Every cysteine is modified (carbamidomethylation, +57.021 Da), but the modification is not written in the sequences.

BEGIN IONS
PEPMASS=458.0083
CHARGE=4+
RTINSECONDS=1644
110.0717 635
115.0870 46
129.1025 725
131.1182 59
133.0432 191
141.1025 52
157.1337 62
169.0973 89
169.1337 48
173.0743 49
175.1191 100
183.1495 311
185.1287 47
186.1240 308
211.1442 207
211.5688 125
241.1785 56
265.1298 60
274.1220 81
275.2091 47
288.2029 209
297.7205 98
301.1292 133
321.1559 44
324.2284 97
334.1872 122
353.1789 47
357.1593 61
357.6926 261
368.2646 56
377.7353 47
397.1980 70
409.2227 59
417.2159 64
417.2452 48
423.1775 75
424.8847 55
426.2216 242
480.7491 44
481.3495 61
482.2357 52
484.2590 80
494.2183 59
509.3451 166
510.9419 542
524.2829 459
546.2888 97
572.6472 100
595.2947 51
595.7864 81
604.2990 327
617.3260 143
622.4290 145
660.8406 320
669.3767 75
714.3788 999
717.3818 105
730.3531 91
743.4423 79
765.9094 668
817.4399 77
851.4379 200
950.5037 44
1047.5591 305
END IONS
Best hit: IGKPILCPVHPAEELR
Match confidence: 99%
Modifications: only the fixed ones
Chemical formula: C82H137N23O22S
Calculated mass: 1828.0029 Da
Precursor mass error: +0.6 ppm
Intensity explained: 77%
Bonds covered: 14 of 15
Organism: Homo sapiens
Precursor neutral mass: 1828.004 Da
Residues whose order the peaks leave open: G2-K3
Fragment matches:
Imm-H 110.07
Imm-C(cam) 133.04
b_3-H2O^2 141.10
PA internal 169.10
y_1 175.12
PI-CO internal 183.15
GK internal 186.12
PI internal 211.14
LC internal 274.12
y_2 288.20
PIL internal 324.23
PVH internal 334.19
CPV internal 357.16
y_6^2 357.69
y_7-H2O^2 417.22
y_3 417.25
y_7^2 426.22
a_5 481.35
PILC internal 484.26
CPVH internal 494.22
b_5 509.35
y_13^3 510.94
y_9^2 524.28
y_4 546.29
y_15^3 572.65
y_10-H2O^2 595.29
y_10-NH3^2 595.79
y_10^2 604.30
y_5 617.33
b_6 622.43
y_11^2 660.84
y_6 714.38
y_12^2 717.38
y_13^2 765.91
y_7 851.44
y_8 950.50
y_9 1047.56

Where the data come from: Species of origin: Homo sapiens. Conditions of this sample: strain: U2OS; material: cells; method: Q Exactive HF; fraction: F5. The sample was digested using trypsin. The peptide ions were fragmented by HCD.